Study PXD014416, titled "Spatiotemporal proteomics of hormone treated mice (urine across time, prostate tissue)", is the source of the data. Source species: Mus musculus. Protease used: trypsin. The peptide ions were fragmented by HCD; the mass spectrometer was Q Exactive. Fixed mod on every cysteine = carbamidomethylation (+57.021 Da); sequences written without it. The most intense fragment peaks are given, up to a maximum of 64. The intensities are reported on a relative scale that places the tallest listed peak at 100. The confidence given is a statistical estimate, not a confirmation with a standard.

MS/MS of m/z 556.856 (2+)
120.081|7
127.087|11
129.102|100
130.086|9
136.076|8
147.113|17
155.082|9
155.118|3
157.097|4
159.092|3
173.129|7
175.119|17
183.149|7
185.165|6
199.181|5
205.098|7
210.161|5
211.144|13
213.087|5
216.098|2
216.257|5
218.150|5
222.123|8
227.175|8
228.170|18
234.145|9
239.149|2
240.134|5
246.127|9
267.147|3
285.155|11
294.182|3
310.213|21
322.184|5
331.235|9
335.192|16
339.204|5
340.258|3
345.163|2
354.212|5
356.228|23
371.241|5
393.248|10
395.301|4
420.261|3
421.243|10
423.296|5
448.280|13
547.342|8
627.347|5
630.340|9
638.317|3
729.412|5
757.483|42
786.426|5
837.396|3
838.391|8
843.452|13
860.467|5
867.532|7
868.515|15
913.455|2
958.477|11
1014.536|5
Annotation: 129.102 = y1-H2O, 757.483 = y7, 356.228 = b3, 310.213 = internal PLV, 228.170 = b2, 147.113 = y1, 335.192 = y3, 868.515 = y8-NH3, 211.144 = b2-NH3, 448.280 = y4, 130.086 = y1-NH3, 234.145 = y2, 547.342 = y5, 867.532 = y8-H2O, 339.204 = b3-NH3, 423.296 = internal PLVI, 210.161 = b2-H2O, 354.212 = internal KQP
Best match: VKQPLVITSK, 99%
Modifications: none
Chemical formula: C51H93N13O14
Share of listed intensity explained: 54%
Backbone bonds with an ion: 7 of 9
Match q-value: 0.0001
Neutral mass: 1111.697 Da